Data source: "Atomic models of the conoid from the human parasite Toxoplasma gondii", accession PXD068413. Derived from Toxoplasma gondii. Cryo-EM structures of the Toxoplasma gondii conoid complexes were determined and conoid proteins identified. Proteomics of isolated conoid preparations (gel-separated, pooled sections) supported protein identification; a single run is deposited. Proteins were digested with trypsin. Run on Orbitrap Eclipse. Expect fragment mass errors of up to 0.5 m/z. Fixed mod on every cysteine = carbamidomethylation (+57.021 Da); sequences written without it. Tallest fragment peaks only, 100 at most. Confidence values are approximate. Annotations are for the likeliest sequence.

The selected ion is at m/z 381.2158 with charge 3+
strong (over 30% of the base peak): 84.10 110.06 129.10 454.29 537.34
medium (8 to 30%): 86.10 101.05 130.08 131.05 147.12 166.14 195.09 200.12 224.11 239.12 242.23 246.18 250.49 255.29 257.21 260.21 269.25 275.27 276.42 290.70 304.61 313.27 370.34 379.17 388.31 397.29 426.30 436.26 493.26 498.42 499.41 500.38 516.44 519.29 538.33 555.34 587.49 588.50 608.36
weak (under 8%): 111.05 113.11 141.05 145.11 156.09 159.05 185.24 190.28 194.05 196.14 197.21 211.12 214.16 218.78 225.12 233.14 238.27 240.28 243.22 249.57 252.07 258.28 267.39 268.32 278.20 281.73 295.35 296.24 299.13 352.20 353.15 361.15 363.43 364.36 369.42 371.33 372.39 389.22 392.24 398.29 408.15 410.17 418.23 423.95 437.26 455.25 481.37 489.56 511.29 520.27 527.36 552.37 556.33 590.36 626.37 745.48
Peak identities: 147.12 is y1 | 275.27 is y2 | 388.31 is y3 | 516.44 is y4 | 587.49 is y5 | 745.48 is y7 | 239.12 is b2 | 296.24 is b3 | 397.29 is b4 | 454.29 is b5 | 555.34 is b6 | 626.37 is b7 | 129.10 is y1-H2O | 257.21 is y2-H2O | 370.34 is y3-H2O | 499.41 is y4-NH3 | 436.26 is b5-H2O | 537.34 is b6-H2O | 269.25 is b6-H2O^2+ | 608.36 is b7-H2O | 498.42 is b10^2+ or y4-H2O | 86.10 is immonium L/I | 110.06 is immonium H | 389.22 is y3 13C | 437.26 is b5-H2O 13C | 455.25 is b5 13C | 500.38 is y4-NH3 13C | 538.33 is b6-H2O 13C | 556.33 is b6 13C | 588.50 is y5 13C
Top hit: HTGTGTAQLKK
P(correct): 0.99
Explained intensity: 49% | Cleavages seen: 9 of 10 | Source protein: Ribosomal protein RPL4 (RPL4, S8ESF3) | Taxon: Toxoplasma gondii | Neutral mass: 1140.626 Da